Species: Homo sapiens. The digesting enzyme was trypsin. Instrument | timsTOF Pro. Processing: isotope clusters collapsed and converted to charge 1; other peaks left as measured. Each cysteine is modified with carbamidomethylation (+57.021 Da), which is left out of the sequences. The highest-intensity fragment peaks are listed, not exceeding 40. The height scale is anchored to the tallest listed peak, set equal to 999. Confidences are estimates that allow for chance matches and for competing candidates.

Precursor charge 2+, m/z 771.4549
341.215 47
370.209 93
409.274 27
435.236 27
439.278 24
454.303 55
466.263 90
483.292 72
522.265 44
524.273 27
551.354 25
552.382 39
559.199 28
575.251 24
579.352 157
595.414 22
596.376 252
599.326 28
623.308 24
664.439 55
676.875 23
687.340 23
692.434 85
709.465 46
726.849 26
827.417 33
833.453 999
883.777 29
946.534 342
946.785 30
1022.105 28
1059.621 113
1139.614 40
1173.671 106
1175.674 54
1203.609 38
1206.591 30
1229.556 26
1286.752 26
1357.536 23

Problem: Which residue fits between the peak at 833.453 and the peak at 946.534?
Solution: They sit 113.081 apart, and that matches leucine or isoleucine (L/I) (residue mass 113.084).

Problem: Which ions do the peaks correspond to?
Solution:
  435.24 y3 +YPR
  522.27 y4 +S
  623.31 y5 +T
  833.45 y7 +PI
  946.53 y8 +L
  1059.62 y9 +L
  1173.67 y10 +N
  1286.75 y11 +L
  483.29 b5
  596.38 b6 +L
  709.47 b7 +L
  466.26 b5-NH3
  579.35 b6-NH3
  692.43 b7-NH3
  454.30 int(ILNL)

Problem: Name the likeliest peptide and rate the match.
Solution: AAILNLLPITSYPR
Estimated probability: 0.99